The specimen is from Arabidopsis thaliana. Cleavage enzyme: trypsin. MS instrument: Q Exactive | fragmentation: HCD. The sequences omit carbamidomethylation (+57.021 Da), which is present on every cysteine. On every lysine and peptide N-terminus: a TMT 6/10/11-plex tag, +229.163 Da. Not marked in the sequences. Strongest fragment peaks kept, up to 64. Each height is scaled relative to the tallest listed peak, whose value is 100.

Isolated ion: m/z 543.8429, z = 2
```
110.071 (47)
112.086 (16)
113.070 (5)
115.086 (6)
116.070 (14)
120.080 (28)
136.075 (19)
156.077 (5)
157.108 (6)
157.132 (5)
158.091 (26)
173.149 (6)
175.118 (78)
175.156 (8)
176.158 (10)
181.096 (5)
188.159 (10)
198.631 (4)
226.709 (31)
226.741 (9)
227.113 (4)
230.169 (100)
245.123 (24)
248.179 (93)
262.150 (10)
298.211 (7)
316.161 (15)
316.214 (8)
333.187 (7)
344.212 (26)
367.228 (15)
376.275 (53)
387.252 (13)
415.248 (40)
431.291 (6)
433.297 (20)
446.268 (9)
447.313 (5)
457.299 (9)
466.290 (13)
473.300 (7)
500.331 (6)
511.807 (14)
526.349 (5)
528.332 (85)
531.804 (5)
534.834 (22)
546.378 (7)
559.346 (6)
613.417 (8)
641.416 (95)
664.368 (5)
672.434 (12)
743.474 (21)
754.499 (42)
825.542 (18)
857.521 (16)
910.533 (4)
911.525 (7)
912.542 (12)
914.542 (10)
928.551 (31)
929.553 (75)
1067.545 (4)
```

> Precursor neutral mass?
1085.671 Da; that is (m/z − 1.00728) times 2.

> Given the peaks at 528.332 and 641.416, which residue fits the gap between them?
A difference of 113.084 is observed; it matches leucine or isoleucine (L/I), residue mass 113.084.

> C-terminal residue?
Arginine, symbol R.

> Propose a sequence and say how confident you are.
* NALILASR (confident, 99%)

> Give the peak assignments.
cleaved tag 230.169 | b(4) 641.416 | b(3) 528.332 | y(1) 175.118 | b(5) 754.499 | b(2) 415.248 | b(1) 344.212 | y(1)-NH3 158.091 | y(2)-NH3 245.123 | prec-H2O++ 534.834 | y(7) 743.474 | b(6) 825.542 | imm. R-NH3 112.086 | y(3)-NH3 316.161 | a(2) 387.252 | y(6) 672.434 | y(2) 262.150 | y(4) 446.268 | a(4) 613.417 | a(1) 316.214 | y(3) 333.187 | int(ALI) 298.211 | a(3) 500.331 | y(5) 559.346 | y(1)-H2O 157.108

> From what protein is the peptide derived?
Deoxyhypusine hydroxylase (At3g58180, Q94JW0), residues 48 to 55; number of other genes with the same peptide: 2.

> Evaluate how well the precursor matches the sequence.
The error is -4.4 ppm relative to the theoretical m/z of 543.8453.